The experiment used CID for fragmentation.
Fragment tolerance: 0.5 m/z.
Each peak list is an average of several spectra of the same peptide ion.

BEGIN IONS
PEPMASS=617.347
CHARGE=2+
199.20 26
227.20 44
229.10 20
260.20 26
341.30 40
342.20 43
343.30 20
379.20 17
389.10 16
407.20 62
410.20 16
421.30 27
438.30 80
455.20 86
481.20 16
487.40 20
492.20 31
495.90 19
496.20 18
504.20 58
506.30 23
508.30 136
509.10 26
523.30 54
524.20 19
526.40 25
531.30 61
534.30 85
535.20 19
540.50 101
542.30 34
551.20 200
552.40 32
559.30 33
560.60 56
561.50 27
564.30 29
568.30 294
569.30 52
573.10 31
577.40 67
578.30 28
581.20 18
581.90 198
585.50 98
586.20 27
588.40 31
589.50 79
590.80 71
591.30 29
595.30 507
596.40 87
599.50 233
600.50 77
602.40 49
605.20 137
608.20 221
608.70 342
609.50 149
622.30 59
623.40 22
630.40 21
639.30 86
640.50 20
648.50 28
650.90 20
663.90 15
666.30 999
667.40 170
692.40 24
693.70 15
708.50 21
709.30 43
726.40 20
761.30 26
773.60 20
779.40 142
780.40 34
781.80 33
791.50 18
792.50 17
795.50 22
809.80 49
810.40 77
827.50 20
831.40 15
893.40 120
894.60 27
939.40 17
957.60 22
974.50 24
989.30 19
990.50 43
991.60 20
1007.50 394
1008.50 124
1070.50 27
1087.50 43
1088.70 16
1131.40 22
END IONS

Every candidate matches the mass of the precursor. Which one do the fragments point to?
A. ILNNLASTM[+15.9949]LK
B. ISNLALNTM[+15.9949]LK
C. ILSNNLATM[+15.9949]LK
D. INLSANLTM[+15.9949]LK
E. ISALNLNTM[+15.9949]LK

Pick A, ILNNLASTM[+15.9949]LK. b and y ions matched: 19 for A, 9 for B, 13 for C, 11 for D and 9 for E.

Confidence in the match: 99%
Ion assignments: a2 at 199.20, b2 at 227.20, y2 at 260.20, b3 at 341.30, y3 at 407.20, b4-NH3 or y8-H2O²⁺ at 438.30, b4 at 455.20, y4 at 508.30, y4 iso1 at 509.10, b5-NH3 at 551.20, b5 at 568.30, b5 iso1 at 569.30, y5 at 595.30, y5 iso1 at 596.40, p-H2O²⁺ at 608.70, b6-NH3 at 622.30, b6-NH3 iso1 at 623.40, b6 at 639.30, y6 at 666.30, y6 iso1 at 667.40, b7-NH3 at 709.30, b7 at 726.40, y7-H2O at 761.30, y7 at 779.40, y7 iso1 at 780.40, b8-NH3 at 810.40, y8 at 893.40, y8 iso1 at 894.60, b9 at 974.50, y9-NH3 at 990.50, y9-NH3 iso1 at 991.60, y9 at 1007.50, y9 iso1 at 1008.50, b10-NH3 at 1070.50, b10 at 1087.50, b10 iso1 at 1088.70